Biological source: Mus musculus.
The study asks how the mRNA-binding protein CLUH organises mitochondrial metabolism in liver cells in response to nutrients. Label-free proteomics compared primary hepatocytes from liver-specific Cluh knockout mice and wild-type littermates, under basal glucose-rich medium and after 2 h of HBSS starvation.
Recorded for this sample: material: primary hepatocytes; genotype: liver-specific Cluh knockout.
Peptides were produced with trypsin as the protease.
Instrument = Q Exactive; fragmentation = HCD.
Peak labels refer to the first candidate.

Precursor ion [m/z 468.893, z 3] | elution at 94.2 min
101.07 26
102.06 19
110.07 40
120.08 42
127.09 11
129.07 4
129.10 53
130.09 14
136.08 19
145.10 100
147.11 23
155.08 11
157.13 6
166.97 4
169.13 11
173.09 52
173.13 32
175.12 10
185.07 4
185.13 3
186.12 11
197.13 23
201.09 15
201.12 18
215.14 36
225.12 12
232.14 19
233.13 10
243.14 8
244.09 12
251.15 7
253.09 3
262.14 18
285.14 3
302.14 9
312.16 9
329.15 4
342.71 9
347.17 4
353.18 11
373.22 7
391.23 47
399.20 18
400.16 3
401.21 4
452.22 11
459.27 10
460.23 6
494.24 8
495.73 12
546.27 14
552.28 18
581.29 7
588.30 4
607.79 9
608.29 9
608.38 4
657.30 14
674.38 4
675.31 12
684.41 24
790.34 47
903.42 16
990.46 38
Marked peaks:
m/z 145.10: a2
m/z 129.10: y1-H2O
m/z 173.09: b2
m/z 790.34: y6
m/z 120.08: immonium F
m/z 110.07: immonium H
m/z 990.46: y8
m/z 215.14: EL-CO internal
m/z 173.13: LS-CO internal
m/z 147.11: y1
m/z 102.06: immonium E
m/z 399.20: y3
m/z 201.12: LS internal
m/z 262.14: y2
m/z 903.42: y7
m/z 201.09: AE internal
m/z 130.09: y1-NH3
m/z 546.27: y4
m/z 657.30: y5-H2O
m/z 495.73: y8++
m/z 225.12: EL-H2O internal
m/z 675.31: y5
m/z 452.22: y7++
m/z 155.08: b2-H2O
m/z 302.14: b3
m/z 608.29: y10-H2O++ isotope
m/z 607.79: y10-H2O++
m/z 243.14: EL internal
m/z 329.15: y5-H2O++
m/z 253.09: HD internal
m/z 400.16: FHD internal
m/z 285.14: FH internal
Leading candidate: TAELSLDQ[Deamidated]FHDK
ID confidence: confident
Intensity explained: 67%; Bond coverage: 10 of 11; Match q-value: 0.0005; Protein match: Calnexin (Canx, P35564); Measured neutral mass: 1403.657 Da; Order not shown by the fragments: T1-A2